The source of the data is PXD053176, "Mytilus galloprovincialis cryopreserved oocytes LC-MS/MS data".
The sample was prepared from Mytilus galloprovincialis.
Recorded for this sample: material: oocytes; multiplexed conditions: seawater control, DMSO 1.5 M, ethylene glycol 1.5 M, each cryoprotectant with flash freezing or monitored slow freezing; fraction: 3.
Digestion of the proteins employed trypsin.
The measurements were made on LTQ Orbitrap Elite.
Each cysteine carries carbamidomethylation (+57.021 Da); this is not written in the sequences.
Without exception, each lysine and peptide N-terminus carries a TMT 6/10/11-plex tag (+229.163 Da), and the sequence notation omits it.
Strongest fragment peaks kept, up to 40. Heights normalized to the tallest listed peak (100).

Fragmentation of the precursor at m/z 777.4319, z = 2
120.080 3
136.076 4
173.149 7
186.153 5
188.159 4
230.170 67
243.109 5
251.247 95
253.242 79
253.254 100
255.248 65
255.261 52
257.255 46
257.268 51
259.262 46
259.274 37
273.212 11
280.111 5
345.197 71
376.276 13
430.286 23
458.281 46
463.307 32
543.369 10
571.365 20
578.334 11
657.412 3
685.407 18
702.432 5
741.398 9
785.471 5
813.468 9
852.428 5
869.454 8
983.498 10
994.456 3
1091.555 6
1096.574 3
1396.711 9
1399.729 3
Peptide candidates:
  DLINQYDSK	99%
Mods: only the fixed ones | Bonds covered: 8 of 8 | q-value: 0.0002 | Source protein: Plastin-3 (MGAL_10B016256, A0A8B6C763) | Precursor neutral mass: 1552.849 Da | Order not shown by the fragments: none
Peak labels: 136.076 immonium Y; 230.170 whole tag; 345.197 b1; 376.276 y1; 430.286 a2; 458.281 b2; 463.307 y2; 543.369 a3; 571.365 b3; 578.334 y3; 657.412 a4; 685.407 b4; 741.398 y4; 785.471 a5; 813.468 b5; 852.428 y5-NH3; 869.454 y5; 983.498 y6; 1091.555 b7; 1096.574 y7